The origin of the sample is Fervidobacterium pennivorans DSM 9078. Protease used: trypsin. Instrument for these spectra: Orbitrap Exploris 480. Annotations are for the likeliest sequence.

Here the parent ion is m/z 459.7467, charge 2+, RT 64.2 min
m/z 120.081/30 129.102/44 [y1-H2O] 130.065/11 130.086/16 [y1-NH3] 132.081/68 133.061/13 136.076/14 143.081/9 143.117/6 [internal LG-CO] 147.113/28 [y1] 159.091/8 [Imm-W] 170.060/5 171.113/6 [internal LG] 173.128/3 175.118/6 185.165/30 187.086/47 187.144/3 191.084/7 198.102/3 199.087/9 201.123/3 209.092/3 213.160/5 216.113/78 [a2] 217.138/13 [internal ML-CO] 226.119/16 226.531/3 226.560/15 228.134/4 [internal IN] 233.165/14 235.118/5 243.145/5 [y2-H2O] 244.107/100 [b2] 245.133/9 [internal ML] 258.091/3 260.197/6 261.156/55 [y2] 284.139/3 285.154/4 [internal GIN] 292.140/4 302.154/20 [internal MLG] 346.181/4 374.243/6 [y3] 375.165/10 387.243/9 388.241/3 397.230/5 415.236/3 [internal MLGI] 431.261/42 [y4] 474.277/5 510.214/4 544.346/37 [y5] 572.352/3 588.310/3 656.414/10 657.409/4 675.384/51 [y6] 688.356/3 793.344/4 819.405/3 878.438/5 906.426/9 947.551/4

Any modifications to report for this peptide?
None.

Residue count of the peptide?
Residue count: 8.

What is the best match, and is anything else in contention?
GWMLGINK
ID confidence: 0.99
Lower-ranked matches: none

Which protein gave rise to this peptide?
Carbohydrate ABC transporter substrate-binding protein, CUT1 family (Ferpe_0504, H9UAU9), residues 300 to 307.